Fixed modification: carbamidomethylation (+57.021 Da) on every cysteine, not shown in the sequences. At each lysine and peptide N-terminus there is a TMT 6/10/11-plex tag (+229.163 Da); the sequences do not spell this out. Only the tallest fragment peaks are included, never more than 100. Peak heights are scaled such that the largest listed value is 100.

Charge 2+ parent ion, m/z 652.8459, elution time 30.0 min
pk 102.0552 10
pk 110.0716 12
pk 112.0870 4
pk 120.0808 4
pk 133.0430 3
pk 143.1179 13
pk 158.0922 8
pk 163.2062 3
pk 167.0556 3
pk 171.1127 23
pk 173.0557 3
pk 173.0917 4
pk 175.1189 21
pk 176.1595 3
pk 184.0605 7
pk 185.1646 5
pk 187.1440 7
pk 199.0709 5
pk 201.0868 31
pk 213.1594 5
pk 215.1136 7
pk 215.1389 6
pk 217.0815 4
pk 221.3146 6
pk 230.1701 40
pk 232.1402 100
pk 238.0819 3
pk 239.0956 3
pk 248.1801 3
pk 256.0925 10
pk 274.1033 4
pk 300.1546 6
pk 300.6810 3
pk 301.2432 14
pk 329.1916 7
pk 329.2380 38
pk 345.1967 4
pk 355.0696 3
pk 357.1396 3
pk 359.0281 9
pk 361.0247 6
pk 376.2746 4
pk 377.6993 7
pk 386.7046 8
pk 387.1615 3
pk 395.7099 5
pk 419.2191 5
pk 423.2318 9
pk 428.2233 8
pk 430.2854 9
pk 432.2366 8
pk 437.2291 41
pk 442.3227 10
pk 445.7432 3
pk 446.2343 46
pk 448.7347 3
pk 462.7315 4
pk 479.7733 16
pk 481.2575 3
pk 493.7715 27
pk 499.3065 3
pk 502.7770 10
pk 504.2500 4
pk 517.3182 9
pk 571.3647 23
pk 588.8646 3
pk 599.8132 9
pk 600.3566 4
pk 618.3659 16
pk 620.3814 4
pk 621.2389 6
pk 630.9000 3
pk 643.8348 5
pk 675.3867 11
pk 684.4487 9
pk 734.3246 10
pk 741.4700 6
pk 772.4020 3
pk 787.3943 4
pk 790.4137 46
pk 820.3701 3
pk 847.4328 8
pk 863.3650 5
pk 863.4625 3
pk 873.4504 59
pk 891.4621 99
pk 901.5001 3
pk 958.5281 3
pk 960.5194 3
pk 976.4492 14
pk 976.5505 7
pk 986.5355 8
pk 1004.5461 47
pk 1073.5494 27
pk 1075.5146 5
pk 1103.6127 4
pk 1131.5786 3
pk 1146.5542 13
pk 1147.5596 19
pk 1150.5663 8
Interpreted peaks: 175.12 is y1+; 232.14 is y2+; 621.24 is y6+; 734.32 is y7+; 863.37 is y8+; 976.45 is y9+; 329.24 is b1+; 442.32 is b2+; 571.36 is b3+; 684.45 is b4+; 741.47 is b5+; 901.50 is b6+; 958.53 is b7+; 1073.55 is b8+; 158.09 is y1-NH3+; 215.11 is y2-NH3+; 387.16 is y4-NH3+; 274.10 is y5-NH3++; 301.24 is a1+; 643.83 is precursor-H2O++; 300.15 is internal EIG; 102.06 is imm(E); 112.09 is imm(R-NH3); 133.04 is imm(C(cam)); 230.17 is whole tag
Peptide matches:
1. VLEIGCGDGR (prob. 99%)
Modifications: only the fixed ones
Theoretical neutral mass: 1303.6757 Da
Mass error: +1.2 ppm
Matched intensity: 32%
Precursor neutral mass: 1303.677 Da
Residues the ladder does not order: none

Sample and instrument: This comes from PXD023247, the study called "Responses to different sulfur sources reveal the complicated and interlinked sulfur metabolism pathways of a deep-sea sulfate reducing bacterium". Taxonomy: Oceanidesulfovibrio marinus. The sample: run type: fraction series; strain: CS1; material: cells. Protease for the digest: trypsin. Spectra from Q Exactive Plus, fragmentation method HCD.